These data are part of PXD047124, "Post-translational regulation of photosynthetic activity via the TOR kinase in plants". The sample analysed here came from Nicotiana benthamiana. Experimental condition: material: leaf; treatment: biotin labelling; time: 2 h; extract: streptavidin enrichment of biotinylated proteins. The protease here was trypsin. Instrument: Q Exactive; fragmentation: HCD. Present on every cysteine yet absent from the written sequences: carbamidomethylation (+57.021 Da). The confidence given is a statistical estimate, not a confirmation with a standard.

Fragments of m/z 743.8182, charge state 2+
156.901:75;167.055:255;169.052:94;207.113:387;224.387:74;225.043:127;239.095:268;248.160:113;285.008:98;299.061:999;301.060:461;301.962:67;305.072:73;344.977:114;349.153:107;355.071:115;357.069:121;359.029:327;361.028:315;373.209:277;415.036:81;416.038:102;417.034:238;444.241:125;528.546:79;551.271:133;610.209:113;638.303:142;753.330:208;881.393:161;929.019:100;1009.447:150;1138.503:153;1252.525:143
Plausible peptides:
* AYNEQQDSSSETK 0.99
Modifications: none
Formula: C59H91N17O28
Monoisotopic mass: 1485.6219 Da
Precursor error: -0.1 ppm
Bond coverage: 8 of 12
Measured neutral mass: 1485.622 Da
Order not fixed by the main ion series: A1-Y2, S9-E11, T12-K13
Peak annotations: 207.113 -> a2 | 753.330 -> y7 | 881.393 -> y8 | 1138.503 -> y10 | 1009.447 -> y9 | 1252.525 -> y11 | 638.303 -> y6 | 551.271 -> y5 | 248.160 -> y2 | 349.153 -> b3